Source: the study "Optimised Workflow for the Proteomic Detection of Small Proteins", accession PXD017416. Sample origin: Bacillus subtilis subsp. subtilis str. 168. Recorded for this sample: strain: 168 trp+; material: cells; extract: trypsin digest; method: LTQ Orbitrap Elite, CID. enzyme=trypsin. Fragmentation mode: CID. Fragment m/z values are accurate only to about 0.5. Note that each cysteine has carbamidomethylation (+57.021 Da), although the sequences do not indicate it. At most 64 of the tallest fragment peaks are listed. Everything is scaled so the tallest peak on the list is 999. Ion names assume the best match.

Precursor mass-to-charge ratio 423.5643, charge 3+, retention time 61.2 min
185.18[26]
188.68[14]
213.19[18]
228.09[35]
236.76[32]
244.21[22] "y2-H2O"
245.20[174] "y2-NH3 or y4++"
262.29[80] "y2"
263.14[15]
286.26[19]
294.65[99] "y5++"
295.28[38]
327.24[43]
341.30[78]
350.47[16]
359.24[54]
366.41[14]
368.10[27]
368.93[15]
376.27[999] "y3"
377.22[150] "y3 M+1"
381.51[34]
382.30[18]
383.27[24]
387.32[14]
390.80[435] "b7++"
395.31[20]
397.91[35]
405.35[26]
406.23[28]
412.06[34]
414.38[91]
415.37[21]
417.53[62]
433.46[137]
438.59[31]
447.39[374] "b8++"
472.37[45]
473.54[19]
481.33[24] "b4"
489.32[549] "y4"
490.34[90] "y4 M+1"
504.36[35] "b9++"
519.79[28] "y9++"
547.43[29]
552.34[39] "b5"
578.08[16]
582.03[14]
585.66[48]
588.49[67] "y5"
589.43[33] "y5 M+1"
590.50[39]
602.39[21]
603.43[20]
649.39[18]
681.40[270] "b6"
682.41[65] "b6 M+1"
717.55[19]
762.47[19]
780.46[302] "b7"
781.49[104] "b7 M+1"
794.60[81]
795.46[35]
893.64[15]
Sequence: VMHIAEVLNSR
Reliability: high
Theoretical neutral mass: 1267.6707 Da | Precursor mass error: +0.3 ppm | Explained intensity: 73% | Source protein: Lactate utilization protein A (lutA, O07020) | Protein positions: 228-238 | Neutral mass: 1267.671 Da | Residues the ladder does not order: V1-M2, H3-I4, S10-R11